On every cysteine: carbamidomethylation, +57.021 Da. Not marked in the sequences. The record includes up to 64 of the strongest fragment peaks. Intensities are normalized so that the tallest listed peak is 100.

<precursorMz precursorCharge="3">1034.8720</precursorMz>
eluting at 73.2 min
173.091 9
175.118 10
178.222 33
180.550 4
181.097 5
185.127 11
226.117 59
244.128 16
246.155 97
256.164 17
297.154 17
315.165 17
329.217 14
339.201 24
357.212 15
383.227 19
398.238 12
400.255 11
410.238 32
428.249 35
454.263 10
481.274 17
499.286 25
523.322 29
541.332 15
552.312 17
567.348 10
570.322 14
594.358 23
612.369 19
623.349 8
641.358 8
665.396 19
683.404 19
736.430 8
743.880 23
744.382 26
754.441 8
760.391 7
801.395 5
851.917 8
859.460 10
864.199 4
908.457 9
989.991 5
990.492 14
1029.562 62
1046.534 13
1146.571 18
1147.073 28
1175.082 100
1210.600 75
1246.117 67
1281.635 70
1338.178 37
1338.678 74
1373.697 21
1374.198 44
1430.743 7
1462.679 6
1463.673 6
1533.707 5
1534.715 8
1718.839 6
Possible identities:
* ATALALAAAGAELYLTDRDADGLVQTVADAR | 99%
PTMs: none; Calculated mass: 3101.5993 Da; Error: -1.7 ppm; Precursor neutral mass: 3101.594 Da; Order taken from the database: A1-T2, A11-E12, R18-D21, G22-L23, Q25-A28
Identified fragments:
y1	175.118
y2	246.155
y3²⁺	181.097
y7	760.391
y8	859.460
y10	1029.562
y14²⁺	743.880
y15²⁺	801.395
y16²⁺	851.917
y17²⁺	908.457
y18²⁺	989.991
y19²⁺	1046.534
y21²⁺	1146.571
y22²⁺	1175.082
y23²⁺	1210.600
y24²⁺	1246.117
y25²⁺	1281.635
y26²⁺	1338.178
y27²⁺	1373.697
b2	173.091
b3	244.128
b4	357.212
b5	428.249
b6	541.332
b7	612.369
b8	683.404
b9	754.441
b3-H2O	226.117
b4-H2O	339.201
b5-H2O	410.238
b6-H2O	523.322
b7-H2O	594.358
b8-H2O	665.396
b9-H2O	736.430
a4	329.217
a5	400.255
int. AL	185.127
int. ALA	256.164
int. GLVQ	398.238
y14²⁺ isotope	744.382
y21²⁺ isotope	1147.073
y26²⁺ isotope	1338.678
y27²⁺ isotope	1374.198

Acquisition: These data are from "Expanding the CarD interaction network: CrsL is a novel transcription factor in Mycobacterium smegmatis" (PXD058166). The sample was taken from Mycolicibacterium smegmatis. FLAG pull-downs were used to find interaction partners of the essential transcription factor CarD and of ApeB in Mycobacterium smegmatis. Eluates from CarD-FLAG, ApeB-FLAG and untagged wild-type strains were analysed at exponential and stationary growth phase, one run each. Experimental condition: material: cells; genotype: ApeB-FLAG; treatment: anhydrotetracycline induction; dose: 10 ng/mL anhydrotetracycline; time: stationary phase (24 h); medium: Middlebrook 7H9 with 0.2% glycerol and 0.05% Tween 80; extract: anti-FLAG immunoprecipitation eluate. The protein sample was treated with trypsin for digestion. The instrument was Orbitrap Fusion Lumos, and the fragmentation method was HCD.